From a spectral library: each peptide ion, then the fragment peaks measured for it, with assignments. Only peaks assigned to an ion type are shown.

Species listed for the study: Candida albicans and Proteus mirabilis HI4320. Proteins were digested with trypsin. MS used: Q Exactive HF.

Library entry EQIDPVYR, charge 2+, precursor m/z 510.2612
136.08 ... 18% imm Y
158.09 ... 5% y1-NH3
175.12 ... 22% y1
230.11 ... 3% a2
240.10 ... 22% b2-H2O
241.08 ... 3% b2-NH3
258.11 ... 6% b2
312.15 ... 2% internal DPV
321.16 ... 11% y2-NH3
338.18 ... 8% y2
343.20 ... 2% a3
353.18 ... 2% b3-H2O
360.19 ... 2% internal PVY
437.25 ... 6% y3
516.30 ... 2% y4-H2O
517.28 ... 6% y4-NH3
534.30 ... 100% y4
649.33 ... 9% y5
762.41 ... 6% y6
Match confidence: secure

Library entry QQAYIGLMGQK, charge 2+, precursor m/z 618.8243
129.10 ... 35% y1-H2O
130.09 ... 16% y1-NH3
136.08 ... 100% imm Y
143.12 ... 20% internal IG-CO
147.11 ... 26% y1
171.11 ... 14% internal IG
239.11 ... 14% b2-H2O
240.10 ... 32% b2-NH3
257.13 ... 6% b2
258.15 ... 8% y2-NH3
275.17 ... 6% y2
310.15 ... 8% b3-H2O
311.13 ... 24% b3-NH3
317.13 ... 7% internal MGQ
332.19 ... 17% y3
445.22 ... 7% y4-H2O
463.23 ... 12% y4
473.22 ... 9% b4-H2O
633.34 ... 24% y6
643.32 ... 8% b6-H2O
746.43 ... 8% y7
Match confidence: secure